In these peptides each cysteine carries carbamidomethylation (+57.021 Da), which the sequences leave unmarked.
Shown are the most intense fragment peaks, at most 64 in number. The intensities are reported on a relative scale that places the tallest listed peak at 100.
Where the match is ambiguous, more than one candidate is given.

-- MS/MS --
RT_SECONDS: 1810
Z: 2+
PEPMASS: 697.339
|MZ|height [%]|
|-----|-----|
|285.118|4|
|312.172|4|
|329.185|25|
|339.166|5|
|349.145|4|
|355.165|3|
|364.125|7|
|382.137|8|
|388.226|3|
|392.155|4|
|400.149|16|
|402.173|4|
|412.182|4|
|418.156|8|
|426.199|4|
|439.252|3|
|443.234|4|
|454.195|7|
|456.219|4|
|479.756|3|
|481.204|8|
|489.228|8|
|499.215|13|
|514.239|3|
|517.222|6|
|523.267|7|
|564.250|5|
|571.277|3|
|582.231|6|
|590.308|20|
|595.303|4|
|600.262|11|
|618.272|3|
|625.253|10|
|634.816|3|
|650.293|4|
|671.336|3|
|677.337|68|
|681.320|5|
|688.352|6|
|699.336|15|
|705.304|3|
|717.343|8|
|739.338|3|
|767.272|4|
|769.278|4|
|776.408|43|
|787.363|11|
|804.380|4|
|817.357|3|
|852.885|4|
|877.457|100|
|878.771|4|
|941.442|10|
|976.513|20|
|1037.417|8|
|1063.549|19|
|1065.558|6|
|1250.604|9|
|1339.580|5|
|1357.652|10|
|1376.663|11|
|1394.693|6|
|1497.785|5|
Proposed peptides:
1) DAGSSVTVSFNPGR | almost certain, 99%
Modified residues: none
Molecular formula: C58H92N18O22
Peak labels: y3-NH3 = 312.172 | b5-H2O = 400.149 | b5 = 418.156 | y4 = 443.234 | y9-H2O^2 = 479.756 | a6 = 489.228 | b6-H2O = 499.215 | b6 = 517.222 | y10-H2O^2 = 523.267 | y5 = 590.308 | y12-H2O^2 = 595.303 | b7-H2O = 600.262 | b7 = 618.272 | y6 = 677.337 | b8-H2O = 699.336 | b8 = 717.343 | y7 = 776.408 | b9 = 804.380 | y8 = 877.457 | y9 = 976.513 | y10 = 1063.549

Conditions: Taxonomy: Flavobacterium johnsoniae. Protease used: trypsin. The mass spectrometer was timsTOF Pro.